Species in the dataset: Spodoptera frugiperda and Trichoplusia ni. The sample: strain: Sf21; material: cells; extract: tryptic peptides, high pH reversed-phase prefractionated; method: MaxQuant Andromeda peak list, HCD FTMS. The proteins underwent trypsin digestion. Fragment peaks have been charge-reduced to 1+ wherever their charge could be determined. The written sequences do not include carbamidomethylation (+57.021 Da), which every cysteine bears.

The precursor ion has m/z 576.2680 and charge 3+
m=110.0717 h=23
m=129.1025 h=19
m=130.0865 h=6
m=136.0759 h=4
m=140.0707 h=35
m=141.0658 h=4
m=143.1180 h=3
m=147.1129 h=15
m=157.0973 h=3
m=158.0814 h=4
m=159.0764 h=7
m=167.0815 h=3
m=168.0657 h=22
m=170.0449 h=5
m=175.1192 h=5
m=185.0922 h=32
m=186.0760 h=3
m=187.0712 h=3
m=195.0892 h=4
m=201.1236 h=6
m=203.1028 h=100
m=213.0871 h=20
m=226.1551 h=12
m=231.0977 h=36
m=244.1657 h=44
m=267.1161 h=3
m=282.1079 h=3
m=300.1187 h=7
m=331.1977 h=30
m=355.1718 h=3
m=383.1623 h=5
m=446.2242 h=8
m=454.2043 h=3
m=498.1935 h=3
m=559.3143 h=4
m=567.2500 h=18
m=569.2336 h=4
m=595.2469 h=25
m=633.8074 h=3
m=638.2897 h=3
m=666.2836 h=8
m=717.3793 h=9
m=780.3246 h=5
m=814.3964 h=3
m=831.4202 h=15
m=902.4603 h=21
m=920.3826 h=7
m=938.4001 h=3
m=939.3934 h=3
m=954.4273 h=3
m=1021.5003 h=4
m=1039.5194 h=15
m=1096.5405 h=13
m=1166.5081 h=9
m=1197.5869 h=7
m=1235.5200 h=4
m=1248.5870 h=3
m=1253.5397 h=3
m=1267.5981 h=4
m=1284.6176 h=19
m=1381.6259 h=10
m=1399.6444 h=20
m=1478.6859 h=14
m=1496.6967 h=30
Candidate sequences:
- TEPDSTGHANGTIDSPK | confident, 99%
Precursor mass error: +0.9 ppm; Explained intensity: 77%; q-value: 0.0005
Assigned peaks:
m=110.0717 h=23 (immonium H)
m=129.1025 h=19 (y1-H2O)
m=130.0865 h=6 (y1-NH3)
m=136.0759 h=4 (unassigned)
m=140.0707 h=35 (unassigned)
m=141.0658 h=4 (internal TG-H2O)
m=143.1180 h=3 (unassigned)
m=147.1129 h=15 (y1)
m=157.0973 h=3 (y3-H2O++)
m=158.0814 h=4 (unassigned)
m=159.0764 h=7 (internal TG)
m=167.0815 h=3 (internal SP-H2O)
m=168.0657 h=22 (unassigned)
m=170.0449 h=5 (unassigned)
m=175.1192 h=5 (unassigned)
m=185.0922 h=32 (internal SP)
m=186.0760 h=3 (unassigned)
m=187.0712 h=3 (unassigned)
m=195.0892 h=4 (internal GH)
m=201.1236 h=6 (unassigned)
m=203.1028 h=100 (a2)
m=213.0871 h=20 (b2-H2O)
m=226.1551 h=12 (y2-H2O)
m=231.0977 h=36 (b2)
m=244.1657 h=44 (y2)
m=267.1161 h=3 (unassigned)
m=282.1079 h=3 (internal PDS-H2O)
m=300.1187 h=7 (internal PDS)
m=331.1977 h=30 (y3)
m=355.1718 h=3 (unassigned)
m=383.1623 h=5 (unassigned)
m=446.2242 h=8 (y4)
m=454.2043 h=3 (unassigned)
m=498.1935 h=3 (unassigned)
m=559.3143 h=4 (y5)
m=567.2500 h=18 (unassigned)
m=569.2336 h=4 (unassigned)
m=595.2469 h=25 (internal PDSTGH)
m=633.8074 h=3 (y13-H2O++)
m=638.2897 h=3 (unassigned)
m=666.2836 h=8 (unassigned)
m=717.3793 h=9 (y7)
m=780.3246 h=5 (unassigned)
m=814.3964 h=3 (y8-NH3)
m=831.4202 h=15 (y8)
m=902.4603 h=21 (y9)
m=920.3826 h=7 (unassigned)
m=938.4001 h=3 (unassigned)
m=939.3934 h=3 (unassigned)
m=954.4273 h=3 (unassigned)
m=1021.5003 h=4 (y10-H2O)
m=1039.5194 h=15 (y10)
m=1096.5405 h=13 (y11)
m=1166.5081 h=9 (unassigned)
m=1197.5869 h=7 (y12)
m=1235.5200 h=4 (unassigned)
m=1248.5870 h=3 (unassigned)
m=1253.5397 h=3 (unassigned)
m=1267.5981 h=4 (y13-NH3)
m=1284.6176 h=19 (y13)
m=1381.6259 h=10 (y14-H2O)
m=1399.6444 h=20 (y14)
m=1478.6859 h=14 (y15-H2O)
m=1496.6967 h=30 (y15)